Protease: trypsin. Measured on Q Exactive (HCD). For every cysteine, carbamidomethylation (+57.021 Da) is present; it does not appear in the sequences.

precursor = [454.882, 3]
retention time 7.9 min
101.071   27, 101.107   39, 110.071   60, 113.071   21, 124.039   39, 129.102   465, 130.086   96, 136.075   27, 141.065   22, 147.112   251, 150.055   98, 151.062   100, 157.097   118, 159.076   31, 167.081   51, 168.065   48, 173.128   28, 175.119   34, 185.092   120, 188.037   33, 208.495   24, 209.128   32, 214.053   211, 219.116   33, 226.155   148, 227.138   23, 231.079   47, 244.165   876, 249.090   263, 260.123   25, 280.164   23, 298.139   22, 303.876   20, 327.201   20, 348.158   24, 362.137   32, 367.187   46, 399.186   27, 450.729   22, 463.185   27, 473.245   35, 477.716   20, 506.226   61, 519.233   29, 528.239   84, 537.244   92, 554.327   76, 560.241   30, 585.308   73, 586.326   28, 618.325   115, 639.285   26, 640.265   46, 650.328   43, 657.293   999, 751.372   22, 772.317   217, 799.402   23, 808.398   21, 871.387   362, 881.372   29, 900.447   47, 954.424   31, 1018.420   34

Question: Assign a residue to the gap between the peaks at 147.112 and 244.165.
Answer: The match is proline (P): gap 97.053, residue mass 97.053.

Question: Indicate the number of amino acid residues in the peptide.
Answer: Length: 12 residues.

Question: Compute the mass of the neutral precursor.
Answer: 1361.624 Da, calculated as (m/z − 1.00728) × 3.

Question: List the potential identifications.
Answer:
- TM[Oxidation]VDPNSRSDPK	0.99

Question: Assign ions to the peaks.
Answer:
657.293 → PNSRSD internal
244.165 → y2
129.102 → y1-H2O
249.090 → b2
147.112 → y1
226.155 → y2-H2O
185.092 → b2-CH4SO
130.086 → y1-NH3
900.447 → y8
231.079 → b2-H2O
101.107 → immonium K
362.137 → M[Oxidation]VD internal
560.241 → b5
463.185 → b4
399.186 → b4-CH4SO
348.158 → b3
227.138 → y2-NH3
450.729 → y8^2